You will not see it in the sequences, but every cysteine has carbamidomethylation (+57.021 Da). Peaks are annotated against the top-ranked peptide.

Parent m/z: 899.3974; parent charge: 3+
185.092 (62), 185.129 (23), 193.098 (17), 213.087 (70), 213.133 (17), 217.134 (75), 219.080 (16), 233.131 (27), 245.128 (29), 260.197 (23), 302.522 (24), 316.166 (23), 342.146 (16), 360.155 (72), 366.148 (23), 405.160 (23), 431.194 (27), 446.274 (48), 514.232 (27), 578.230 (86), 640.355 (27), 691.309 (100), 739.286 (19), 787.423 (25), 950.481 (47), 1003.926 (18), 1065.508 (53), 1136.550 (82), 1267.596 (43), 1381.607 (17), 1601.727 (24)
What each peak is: a(2) 185.092; b(2) 213.087; internal-PF-CO 217.134; internal-AM[+15.9949] 219.080; internal-PF 245.128; y(2) 260.197; internal-PFA 316.166; b(3)-H2O 342.146; b(3) 360.155; internal-FAM[+15.9949] 366.148; internal-PFC 405.160; b(4) 431.194; y(3) 446.274; b(5)-CH4SO 514.232; b(5) 578.230; y(5) 640.355; b(6) 691.309; internal-PFCGYN 739.286; y(6) 787.423; y(7) 950.481; y(8) 1065.508; y(9) 1136.550; y(10) 1267.596; y(13) 1601.727
Top hit: DPFAM[+15.9949]LPFCGYNMADYFGHWLK, almost certain
Monoisotopic mass: 2695.1698 Da | Measured neutral mass: 2695.170 Da | Stretches of unproven order: D1-P2, P7-C9, G10-N12, G18-H19, L21-K22

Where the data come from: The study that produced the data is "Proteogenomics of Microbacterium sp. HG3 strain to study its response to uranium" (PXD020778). The sample derives from Microbacterium sp. Proteins were cut into peptides with trypsin. Mass spectrometer used: Q Exactive HF.